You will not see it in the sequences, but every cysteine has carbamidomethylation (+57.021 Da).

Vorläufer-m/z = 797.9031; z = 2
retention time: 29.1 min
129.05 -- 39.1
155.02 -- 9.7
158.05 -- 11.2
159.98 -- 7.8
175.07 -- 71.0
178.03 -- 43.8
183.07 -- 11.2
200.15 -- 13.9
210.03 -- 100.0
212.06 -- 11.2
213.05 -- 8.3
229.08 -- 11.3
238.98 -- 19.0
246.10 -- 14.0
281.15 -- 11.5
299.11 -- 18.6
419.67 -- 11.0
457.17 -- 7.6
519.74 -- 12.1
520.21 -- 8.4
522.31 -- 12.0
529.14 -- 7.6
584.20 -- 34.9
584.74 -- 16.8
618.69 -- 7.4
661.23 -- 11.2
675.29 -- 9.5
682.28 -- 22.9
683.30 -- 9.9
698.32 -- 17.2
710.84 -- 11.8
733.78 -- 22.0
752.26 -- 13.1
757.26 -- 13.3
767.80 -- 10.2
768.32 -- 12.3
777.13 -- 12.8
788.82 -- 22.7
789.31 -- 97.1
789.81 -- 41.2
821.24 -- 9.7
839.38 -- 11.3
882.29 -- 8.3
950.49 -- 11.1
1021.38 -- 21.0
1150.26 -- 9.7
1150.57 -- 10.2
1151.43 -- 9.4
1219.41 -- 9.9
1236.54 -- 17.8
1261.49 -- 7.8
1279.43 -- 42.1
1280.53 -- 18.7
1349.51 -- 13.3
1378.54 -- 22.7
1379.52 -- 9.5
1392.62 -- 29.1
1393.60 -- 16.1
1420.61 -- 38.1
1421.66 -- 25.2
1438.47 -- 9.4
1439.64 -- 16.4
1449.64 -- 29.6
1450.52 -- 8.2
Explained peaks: 175.07 -> y1, 246.10 -> y2, 522.31 -> y4, 682.28 -> y5, 419.67 -> y6²⁺, 519.74 -> y8²⁺, 584.20 -> y9²⁺, 698.32 -> y11²⁺, 733.78 -> y12²⁺, 200.15 -> b2, 299.11 -> b3, 757.26 -> b7, 457.17 -> b8²⁺, 1236.54 -> b10, 618.69 -> b10²⁺, 1349.51 -> b11, 675.29 -> b11²⁺, 1420.61 -> b12, 710.84 -> b12²⁺, 158.05 -> y1-NH3, 229.08 -> y2-NH3, 1449.64 -> y12-NH3, 183.07 -> b2-NH3, 281.15 -> b3-H2O, 1219.41 -> b10-NH3, 529.14 -> a5, 1392.62 -> a12, 789.31 -> p-H2O²⁺, 789.81 -> p-NH3²⁺, 683.30 -> y5 M+1, 1421.66 -> b12 M+1, 1450.52 -> y12-NH3 M+1
Peptide matches:
1. KAVEEAERCYLAR (99%)
Elemental formula: C67H111N21O22S | Error: -1.1 ppm | Order not shown by the fragments: A6-E7

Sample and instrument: Digested with trypsin. Precursor fragmentation: HCD. Low-resolution MS/MS; allow 0.5 m/z on fragment masses.